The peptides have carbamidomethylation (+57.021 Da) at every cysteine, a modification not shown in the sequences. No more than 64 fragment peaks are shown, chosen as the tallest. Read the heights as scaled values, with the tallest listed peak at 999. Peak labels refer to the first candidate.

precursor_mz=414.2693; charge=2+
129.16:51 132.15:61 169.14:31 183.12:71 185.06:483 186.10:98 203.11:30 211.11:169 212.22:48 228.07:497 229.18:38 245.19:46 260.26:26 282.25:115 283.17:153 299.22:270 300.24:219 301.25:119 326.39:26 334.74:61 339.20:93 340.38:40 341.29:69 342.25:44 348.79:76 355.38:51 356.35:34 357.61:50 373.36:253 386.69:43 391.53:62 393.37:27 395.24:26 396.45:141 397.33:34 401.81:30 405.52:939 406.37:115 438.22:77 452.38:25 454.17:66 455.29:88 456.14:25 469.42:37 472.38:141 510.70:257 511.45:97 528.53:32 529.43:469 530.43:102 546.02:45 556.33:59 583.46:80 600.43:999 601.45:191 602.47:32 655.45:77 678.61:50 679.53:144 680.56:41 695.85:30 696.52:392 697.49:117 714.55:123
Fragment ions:
y(1) +L 132.15
y(2) +I 245.19
y(3) +K 373.36
y(4) +V 472.38
y(5) +G 529.43
y(6) +A 600.43
y(7) +N 714.55
b(2) +LN 228.07
b(3) +A 299.22
b(5) +GV 455.29
b(7) +KI 696.52
y(3)-H2O 355.38
b(2)-NH3 211.11
b(3)-NH3 282.25
b(4)-NH3 339.20
b(5)-NH3 438.22
b(7)-NH3 679.53
b(6) or y(6)-NH3 583.46
parent-H2O²⁺ 405.52
b(5) iso1 456.14
y(5) iso1 530.43
y(6) iso1 601.45
b(7)-NH3 iso1 680.56
Best candidate: LNAGVKIL, probability 99%
Modified residues: none; Elemental formula: C38H70N10O10; Precursor error: -4.3 ppm; Intensity explained: 63%; Cleavages seen: 7 of 7; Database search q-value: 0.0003; Specificity: one end was not made by the enzyme

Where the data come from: organism=Bacillus subtilis subsp. subtilis str. 168. Sample details: strain: 168 trp+; material: cells (intracellular proteins); extract: Arg-C digest; method: LTQ Orbitrap Elite, CID. Spectra were acquired by CID fragmentation. Fragment tolerance: 0.5 m/z.